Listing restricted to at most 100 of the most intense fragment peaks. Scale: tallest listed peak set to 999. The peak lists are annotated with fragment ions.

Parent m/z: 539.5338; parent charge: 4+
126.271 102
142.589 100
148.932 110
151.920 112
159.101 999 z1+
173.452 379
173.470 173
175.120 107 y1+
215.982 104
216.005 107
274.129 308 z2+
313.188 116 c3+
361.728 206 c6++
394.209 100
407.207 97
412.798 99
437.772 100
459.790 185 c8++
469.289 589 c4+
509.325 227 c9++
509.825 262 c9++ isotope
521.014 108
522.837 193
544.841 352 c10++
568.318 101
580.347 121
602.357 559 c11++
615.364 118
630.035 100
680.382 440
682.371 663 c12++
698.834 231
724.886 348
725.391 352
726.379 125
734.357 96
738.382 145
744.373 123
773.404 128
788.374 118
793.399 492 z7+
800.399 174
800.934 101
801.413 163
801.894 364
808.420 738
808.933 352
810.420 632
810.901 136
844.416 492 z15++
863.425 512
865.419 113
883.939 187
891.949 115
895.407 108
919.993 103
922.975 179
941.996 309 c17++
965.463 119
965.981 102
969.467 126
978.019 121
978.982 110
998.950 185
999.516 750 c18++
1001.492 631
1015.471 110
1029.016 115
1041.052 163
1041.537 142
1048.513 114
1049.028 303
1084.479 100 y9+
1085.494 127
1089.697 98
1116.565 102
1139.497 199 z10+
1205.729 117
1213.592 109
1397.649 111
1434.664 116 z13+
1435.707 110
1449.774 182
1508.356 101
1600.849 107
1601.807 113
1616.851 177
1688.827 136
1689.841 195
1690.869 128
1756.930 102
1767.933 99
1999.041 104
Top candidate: TPPRRPVPVADC(+57.02)EPPPVDR - 0.99
PTMs: carbamidomethylation on C12; Chemical formula: C93H151N29O28S; Calculated mass: 2154.1004 Da; Error: +2.6 ppm; Bond coverage: 10 of 18; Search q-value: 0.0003; Protein: GRB2-associated-binding protein 1 (Gab1, Q9QYY0); Organism: Mus musculus; Observed mass: 2154.106 Da; Residues whose order the peaks leave open: T1-P3, R5-P6, V7-P8, E13-V17

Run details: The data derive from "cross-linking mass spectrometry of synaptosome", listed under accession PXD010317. Taxon: Mus musculus. Experimental condition: run type: fraction series; strain: C57BL/6; material: cerebellum; extract: synaptosome fraction; treatment: DSSO cross-linking; fraction: SCX fraction 19. For digestion, trypsin was used. Fragmentation was carried out by ETD, with LTQ Orbitrap Elite as the instrument.